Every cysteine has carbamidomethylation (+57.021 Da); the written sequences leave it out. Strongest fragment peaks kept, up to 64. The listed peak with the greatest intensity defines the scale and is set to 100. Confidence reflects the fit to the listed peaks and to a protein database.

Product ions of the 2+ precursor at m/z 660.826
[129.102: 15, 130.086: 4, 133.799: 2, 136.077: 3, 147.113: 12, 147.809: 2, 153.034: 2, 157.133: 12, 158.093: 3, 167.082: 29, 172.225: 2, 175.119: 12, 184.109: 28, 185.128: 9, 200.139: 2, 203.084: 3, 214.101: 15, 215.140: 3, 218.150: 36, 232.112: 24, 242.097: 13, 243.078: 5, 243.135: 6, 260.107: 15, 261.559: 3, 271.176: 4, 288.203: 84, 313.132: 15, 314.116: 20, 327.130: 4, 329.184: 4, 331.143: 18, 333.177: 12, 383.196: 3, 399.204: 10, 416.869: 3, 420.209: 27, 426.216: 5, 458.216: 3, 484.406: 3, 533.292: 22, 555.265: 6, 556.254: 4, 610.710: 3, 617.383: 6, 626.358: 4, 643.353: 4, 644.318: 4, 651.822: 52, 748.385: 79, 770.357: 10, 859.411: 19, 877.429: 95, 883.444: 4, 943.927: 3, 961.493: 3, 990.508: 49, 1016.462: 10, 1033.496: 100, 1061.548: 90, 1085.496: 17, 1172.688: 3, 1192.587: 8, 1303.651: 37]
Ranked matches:
#1 QMALESQLSDAK | 0.99
Modifications: none
Calculated mass: 1319.6391 Da
Matched intensity: 64%
Bond coverage: 10 of 11
Residues whose order the peaks leave open: S6-Q7
Peak identities:
[129.102: 15 y1-H2O, 130.086: 4 y1-NH3, 133.799: 2 unknown, 136.077: 3 unknown, 147.113: 12 y1, 147.809: 2 unknown, 153.034: 2 unknown, 157.133: 12 int AL-CO, 158.093: 3 unknown, 167.082: 29 unknown, 172.225: 2 unknown, 175.119: 12 unknown, 184.109: 28 unknown, 185.128: 9 int AL, 200.139: 2 y2-H2O, 203.084: 3 int MA, 214.101: 15 unknown, 215.140: 3 int LE-CO, 218.150: 36 y2, 232.112: 24 a2, 242.097: 13 b2-H2O, 243.078: 5 b2-NH3, 243.135: 6 int LE, 260.107: 15 b2, 261.559: 3 unknown, 271.176: 4 unknown, 288.203: 84 unknown, 313.132: 15 b3-H2O, 314.116: 20 b3-NH3, 327.130: 4 unknown, 329.184: 4 int SQL, 331.143: 18 b3, 333.177: 12 y3, 383.196: 3 unknown, 399.204: 10 unknown, 416.869: 3 unknown, 420.209: 27 y4, 426.216: 5 b4-H2O, 458.216: 3 unknown, 484.406: 3 unknown, 533.292: 22 y5, 555.265: 6 b5-H2O, 556.254: 4 unknown, 610.710: 3 unknown, 617.383: 6 unknown, 626.358: 4 unknown, 643.353: 4 unknown, 644.318: 4 unknown, 651.822: 52 parent-H2O^2, 748.385: 79 y7, 770.357: 10 b7-H2O, 859.411: 19 y8-H2O, 877.429: 95 y8, 883.444: 4 unknown, 943.927: 3 unknown, 961.493: 3 unknown, 990.508: 49 y9, 1016.462: 10 unknown, 1033.496: 100 unknown, 1061.548: 90 y10, 1085.496: 17 b10-H2O, 1172.688: 3 unknown, 1192.587: 8 y11, 1303.651: 37 unknown]

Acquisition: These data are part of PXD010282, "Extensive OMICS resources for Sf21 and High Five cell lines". Species in the dataset: Spodoptera frugiperda and Trichoplusia ni. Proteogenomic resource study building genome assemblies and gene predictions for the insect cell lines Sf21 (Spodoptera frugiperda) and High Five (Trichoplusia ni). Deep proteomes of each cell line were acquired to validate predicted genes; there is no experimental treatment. Sample conditions: strain: High Five; material: cells; extract: tryptic peptides, high pH reversed-phase prefractionated; method: MaxQuant Andromeda peak list, HCD FTMS. Peptides were produced with trypsin as the protease. Fragment peaks have been charge-reduced to 1+ wherever their charge could be determined.